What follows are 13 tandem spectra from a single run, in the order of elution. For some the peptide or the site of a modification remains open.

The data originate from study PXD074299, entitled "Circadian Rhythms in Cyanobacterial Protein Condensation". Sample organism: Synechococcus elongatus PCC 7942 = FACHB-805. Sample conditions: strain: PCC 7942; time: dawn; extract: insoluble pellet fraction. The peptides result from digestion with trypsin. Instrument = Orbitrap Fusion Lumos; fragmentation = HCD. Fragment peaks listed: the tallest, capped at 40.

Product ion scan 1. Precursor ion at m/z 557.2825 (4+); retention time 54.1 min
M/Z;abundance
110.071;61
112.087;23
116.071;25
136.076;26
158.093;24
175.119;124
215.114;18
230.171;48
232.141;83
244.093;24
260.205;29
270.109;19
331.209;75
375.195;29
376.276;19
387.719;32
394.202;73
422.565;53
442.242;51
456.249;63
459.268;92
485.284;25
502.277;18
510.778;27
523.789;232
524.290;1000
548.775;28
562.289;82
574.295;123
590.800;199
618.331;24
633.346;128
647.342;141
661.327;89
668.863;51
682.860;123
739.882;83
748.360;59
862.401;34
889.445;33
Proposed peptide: [+229.1629]-SVSDRHPN[+0.9840]GLANSSDQVGR
Posterior probability: 98%
Intensity explained: 51%
Bonds covered: 14 of 18
Ion assignments:
110.071  H immonium
112.087  R-17 immonium
158.093  y1-17
175.119  y1
215.114  y2-17
230.171  tag ion
232.141  y2
244.093  internal DQ
270.109  internal PN[+0.9840]G
331.209  y3
375.195  b8^3
387.719  b5^2
394.202  b9^3
442.242  y4-17
456.249  b6^2
459.268  y4
562.289  b8^2
574.295  y5
590.800  b9^2
618.331  b4
647.342  b10^2
661.327  y6
682.860  b11^2
739.882  b12^2
748.360  y7
862.401  y8

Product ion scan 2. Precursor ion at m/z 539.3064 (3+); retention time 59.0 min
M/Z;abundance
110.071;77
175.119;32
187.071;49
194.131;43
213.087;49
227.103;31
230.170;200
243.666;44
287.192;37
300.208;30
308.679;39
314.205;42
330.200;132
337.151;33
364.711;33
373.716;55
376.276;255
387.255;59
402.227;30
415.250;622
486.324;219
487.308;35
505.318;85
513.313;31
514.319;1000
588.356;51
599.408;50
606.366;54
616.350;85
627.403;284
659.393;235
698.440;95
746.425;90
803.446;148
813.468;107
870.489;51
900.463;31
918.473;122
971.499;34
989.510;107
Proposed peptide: no confident match

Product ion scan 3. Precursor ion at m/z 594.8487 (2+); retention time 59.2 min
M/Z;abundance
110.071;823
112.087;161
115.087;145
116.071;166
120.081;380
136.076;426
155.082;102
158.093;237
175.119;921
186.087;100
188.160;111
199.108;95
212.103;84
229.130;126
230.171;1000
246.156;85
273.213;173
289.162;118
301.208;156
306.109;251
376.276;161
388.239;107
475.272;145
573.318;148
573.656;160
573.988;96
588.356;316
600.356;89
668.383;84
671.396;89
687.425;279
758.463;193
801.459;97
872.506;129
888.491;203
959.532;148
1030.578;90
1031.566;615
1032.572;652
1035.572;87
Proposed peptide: [+229.1629]-ASSIVANAAR
Posterior probability: 99%
Intensity explained: 45%
Bonds covered: 9 of 9
Specificity: one end was not made by the enzyme
Ion assignments:
112.087  R-17 immonium
158.093  y1-17
175.119  y1
229.130  y2-17
230.171  tag ion
246.156  y2
273.213  a1
301.208  b1
388.239  b2
475.272  b3
588.356  b4
687.425  b5
758.463  b6
801.459  y8
872.506  b7
888.491  y9

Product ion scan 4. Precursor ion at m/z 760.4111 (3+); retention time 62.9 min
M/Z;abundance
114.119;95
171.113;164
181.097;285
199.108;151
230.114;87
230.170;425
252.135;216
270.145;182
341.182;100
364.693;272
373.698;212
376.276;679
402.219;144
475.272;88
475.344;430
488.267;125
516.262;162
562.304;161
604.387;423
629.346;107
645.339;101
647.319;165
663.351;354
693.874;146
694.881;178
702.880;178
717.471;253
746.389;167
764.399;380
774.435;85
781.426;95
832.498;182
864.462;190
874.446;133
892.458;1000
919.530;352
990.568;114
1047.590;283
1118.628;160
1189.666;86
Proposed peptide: [+229.1629]-GTSSTTQPTAAGASDLEVK[+229.1629]
Posterior probability: 99%
Intensity explained: 78%
Bonds covered: 15 of 18
Specificity: one end was not made by the enzyme
Ion assignments:
171.113  internal PT-28
181.097  internal PT-18
199.108  internal PT
230.114  internal TQ
230.170  tag ion
252.135  internal PTA-18
270.145  internal PTA
341.182  internal PTAA
376.276  y1
475.272  b3
475.344  y2
562.304  b4
604.387  y3
645.339  b5-18
663.351  b5
717.471  y4
746.389  b6-18
764.399  b6
832.498  y5
864.462  a7
874.446  b7-18
892.458  b7
919.530  y6
990.568  y7
1047.590  y8
1118.628  y9
1189.666  y10

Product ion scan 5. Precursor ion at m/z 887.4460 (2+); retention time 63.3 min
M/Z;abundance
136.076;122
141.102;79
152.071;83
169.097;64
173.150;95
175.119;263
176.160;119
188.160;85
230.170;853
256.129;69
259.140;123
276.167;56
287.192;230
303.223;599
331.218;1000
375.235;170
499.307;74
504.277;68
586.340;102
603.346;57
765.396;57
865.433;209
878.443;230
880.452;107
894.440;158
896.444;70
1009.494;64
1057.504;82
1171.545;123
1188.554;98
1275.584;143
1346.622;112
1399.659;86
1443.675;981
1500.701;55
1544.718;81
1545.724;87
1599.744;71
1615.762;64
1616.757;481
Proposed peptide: no confident match

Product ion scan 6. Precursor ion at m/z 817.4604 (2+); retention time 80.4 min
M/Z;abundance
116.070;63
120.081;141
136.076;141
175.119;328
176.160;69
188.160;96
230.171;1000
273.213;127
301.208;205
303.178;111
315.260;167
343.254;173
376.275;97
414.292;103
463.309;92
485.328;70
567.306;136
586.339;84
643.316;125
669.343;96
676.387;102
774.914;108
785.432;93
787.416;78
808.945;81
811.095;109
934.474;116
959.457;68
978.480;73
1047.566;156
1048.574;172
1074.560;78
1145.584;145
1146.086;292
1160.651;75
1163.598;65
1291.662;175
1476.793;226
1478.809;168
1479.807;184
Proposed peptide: [+229.1629]-IQDNSFLIIGER
Posterior probability: 99%
Intensity explained: 49%
Bonds covered: 8 of 11
Specificity: one end was not made by the enzyme
Ion assignments:
120.081  F immonium
175.119  y1
230.171  tag ion
315.260  a1
343.254  b1
586.339  b3
787.416  b5
808.945  precursor-17^2
934.474  b6
1047.566  b7
1048.574  y9
1145.584  y10-18
1160.651  b8
1163.598  y10
1291.662  y11

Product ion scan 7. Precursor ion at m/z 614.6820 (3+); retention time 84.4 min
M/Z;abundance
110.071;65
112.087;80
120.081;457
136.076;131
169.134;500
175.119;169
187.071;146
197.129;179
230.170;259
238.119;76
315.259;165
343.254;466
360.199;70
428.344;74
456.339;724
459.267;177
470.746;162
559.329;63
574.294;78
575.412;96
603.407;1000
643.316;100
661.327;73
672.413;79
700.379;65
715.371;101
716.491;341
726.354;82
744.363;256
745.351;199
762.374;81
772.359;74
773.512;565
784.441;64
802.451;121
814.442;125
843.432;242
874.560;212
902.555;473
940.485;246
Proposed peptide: not identified

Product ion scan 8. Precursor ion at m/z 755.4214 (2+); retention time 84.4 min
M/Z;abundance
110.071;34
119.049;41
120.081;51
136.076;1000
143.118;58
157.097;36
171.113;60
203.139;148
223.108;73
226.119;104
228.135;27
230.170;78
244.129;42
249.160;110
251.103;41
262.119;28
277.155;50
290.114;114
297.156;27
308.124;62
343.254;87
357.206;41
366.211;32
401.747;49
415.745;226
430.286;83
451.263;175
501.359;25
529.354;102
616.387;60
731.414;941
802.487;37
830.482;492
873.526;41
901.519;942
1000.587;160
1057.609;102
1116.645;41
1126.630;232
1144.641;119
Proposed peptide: [+229.1629]-LSVSDVAVGSYLA
Posterior probability: 99%
Intensity explained: 89%
Bonds covered: 11 of 12
Specificity: one end was not made by the enzyme
Ion assignments:
136.076  Y immonium
143.118  internal VA-28
157.097  internal VG
171.113  internal VA
203.139  y2
223.108  internal SY-28
226.119  internal VGS-18
228.135  internal AVG
230.170  tag ion
244.129  internal VGS
249.160  internal YL-28
251.103  internal SY
277.155  internal YL
290.114  internal GSY-18
308.124  internal GSY
343.254  b1
430.286  b2
501.359  a3
529.354  b3
616.387  b4
731.414  b5
802.487  a6
830.482  b6
873.526  a7
901.519  b7
1000.587  b8
1057.609  b9
1116.645  a10
1126.630  b10-18
1144.641  b10

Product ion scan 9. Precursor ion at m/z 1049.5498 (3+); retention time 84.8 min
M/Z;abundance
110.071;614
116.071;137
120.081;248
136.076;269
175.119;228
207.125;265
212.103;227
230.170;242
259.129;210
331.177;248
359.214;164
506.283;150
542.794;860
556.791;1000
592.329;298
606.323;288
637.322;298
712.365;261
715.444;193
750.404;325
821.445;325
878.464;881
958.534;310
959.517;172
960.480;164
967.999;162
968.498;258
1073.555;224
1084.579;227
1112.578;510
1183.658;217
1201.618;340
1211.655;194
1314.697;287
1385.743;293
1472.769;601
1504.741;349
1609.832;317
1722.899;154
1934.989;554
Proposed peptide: [+229.1629]-EFMLAGPHVPDLHSAIQDNEAALLATR with an M+1 precursor
Posterior probability: 99%
Intensity explained: 76%
Bonds covered: 18 of 26
Ion assignments:
110.071  H immonium
120.081  F immonium
175.119  y1
230.170  tag ion
359.214  b1
506.283  b2
556.791  b8^2
606.323  b9^2
637.322  b3
712.365  b11^2
715.444  y7
750.404  b4
821.445  b5
878.464  b6
958.534  y9
967.999  y18^2
968.498  y18^2 M+1
1073.555  y10
1084.579  a8
1112.578  b8
1183.658  a9
1201.618  y11
1211.655  b9
1314.697  y12
1385.743  y13
1472.769  y14
1609.832  y15
1722.899  y16
1934.989  y18

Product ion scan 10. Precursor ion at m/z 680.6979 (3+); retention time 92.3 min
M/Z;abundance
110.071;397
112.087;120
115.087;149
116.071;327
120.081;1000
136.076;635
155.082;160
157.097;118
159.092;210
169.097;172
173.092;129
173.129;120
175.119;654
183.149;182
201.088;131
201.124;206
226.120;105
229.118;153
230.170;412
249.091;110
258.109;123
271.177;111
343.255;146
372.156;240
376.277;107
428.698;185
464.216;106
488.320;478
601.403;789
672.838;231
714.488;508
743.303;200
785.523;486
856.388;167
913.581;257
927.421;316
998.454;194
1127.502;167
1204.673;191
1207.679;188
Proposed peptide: TM[+15.9949]LEHDLAAEQAILSLLR
Posterior probability: 98%
Intensity explained: 59%
Bonds covered: 11 of 17
Ion assignments:
110.071  H immonium
112.087  R-17 immonium
173.092  internal AE-28
173.129  internal LS-28
175.119  y1
201.088  internal AE
201.124  internal LS
229.118  internal DL
249.091  b2
258.109  internal EQ
271.177  y2-17
372.156  b6^2
428.698  b7^2
464.216  b8^2
488.320  y4
601.403  y5
714.488  y6
743.303  b6
785.523  y7
856.388  b7
913.581  y8
927.421  b8
998.454  b9
1127.502  b10

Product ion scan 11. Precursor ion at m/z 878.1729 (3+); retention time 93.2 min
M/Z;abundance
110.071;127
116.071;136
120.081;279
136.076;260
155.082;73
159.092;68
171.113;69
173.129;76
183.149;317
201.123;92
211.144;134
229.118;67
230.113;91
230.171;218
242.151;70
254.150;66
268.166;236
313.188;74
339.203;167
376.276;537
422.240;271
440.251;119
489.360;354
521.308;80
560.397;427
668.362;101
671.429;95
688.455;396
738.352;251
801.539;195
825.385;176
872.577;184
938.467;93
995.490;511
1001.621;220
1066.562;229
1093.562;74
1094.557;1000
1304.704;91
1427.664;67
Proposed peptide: [+229.1629]-ETYN[+0.9840]SLGVPIGATVQAIQAIK[+229.1629]
Posterior probability: 95%
Intensity explained: 81%
Bonds covered: 12 of 20
Ion assignments:
136.076  Y immonium
171.113  internal LG
173.129  internal SL-28
183.149  internal PI-28
201.123  internal SL
211.144  internal PI
230.113  internal GAT
230.171  tag ion
242.151  internal IQ
254.150  internal GVP
268.166  internal PIG
313.188  internal QAI
339.203  internal PIGA
376.276  y1
440.251  internal PIGAT
489.360  y2
560.397  y3
671.429  y4-17
688.455  y4
738.352  b4
801.539  y5
825.385  b5
872.577  y6
938.467  b6
995.490  b7
1066.562  a8
1094.557  b8
1304.704  b10

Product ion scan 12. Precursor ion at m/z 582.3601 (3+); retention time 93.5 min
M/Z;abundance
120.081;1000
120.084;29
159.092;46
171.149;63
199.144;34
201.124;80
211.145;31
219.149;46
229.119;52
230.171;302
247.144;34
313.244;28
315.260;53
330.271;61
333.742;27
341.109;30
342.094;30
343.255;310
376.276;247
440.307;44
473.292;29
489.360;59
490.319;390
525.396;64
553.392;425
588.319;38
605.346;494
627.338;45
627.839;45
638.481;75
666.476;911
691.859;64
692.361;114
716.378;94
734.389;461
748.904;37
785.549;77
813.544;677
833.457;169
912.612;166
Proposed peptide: [+229.1629]-LPILFVVEN[+0.9840]NK[+229.1629]
Posterior probability: 99%
Intensity explained: 91%
Bonds covered: 10 of 10
Ion assignments:
120.081  F immonium
171.149  internal VV-28
199.144  internal VV
201.124  internal VE-28
211.145  internal PI
219.149  internal FV-28
229.119  internal VE
230.171  tag ion
247.144  internal FV
315.260  a1
343.255  b1
376.276  y1
440.307  b2
473.292  y2-17
490.319  y2
525.396  a3
553.392  b3
588.319  y3-17
605.346  y3
638.481  a4
666.476  b4
716.378  y4-18
734.389  y4
785.549  a5
813.544  b5
833.457  y5
912.612  b6

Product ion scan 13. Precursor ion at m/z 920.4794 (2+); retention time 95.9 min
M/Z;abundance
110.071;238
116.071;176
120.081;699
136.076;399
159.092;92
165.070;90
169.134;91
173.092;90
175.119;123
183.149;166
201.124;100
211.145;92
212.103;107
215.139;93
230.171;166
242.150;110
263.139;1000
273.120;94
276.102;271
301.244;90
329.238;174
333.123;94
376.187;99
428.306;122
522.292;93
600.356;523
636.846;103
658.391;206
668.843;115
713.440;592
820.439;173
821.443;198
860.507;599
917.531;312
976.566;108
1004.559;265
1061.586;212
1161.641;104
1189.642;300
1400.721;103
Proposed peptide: [+229.1629]-VVGDLFGSGQM[+15.9949]QLPF
Posterior probability: 99%
Intensity explained: 72%
Bonds covered: 10 of 14
Specificity: one end was not made by the enzyme
Ion assignments:
120.081  F immonium
183.149  internal LP-28
211.145  internal LP
230.171  tag ion
242.150  internal QL
263.139  y2
273.120  internal SGQ
276.102  internal QM[+15.9949]
301.244  a1
329.238  b1
333.123  internal GQM[+15.9949]
376.187  internal DLF
428.306  b2
600.356  b4
713.440  b5
860.507  b6
917.531  b7
976.566  a8
1004.559  b8
1061.586  b9
1161.641  a10
1189.642  b10
1400.721  b12-64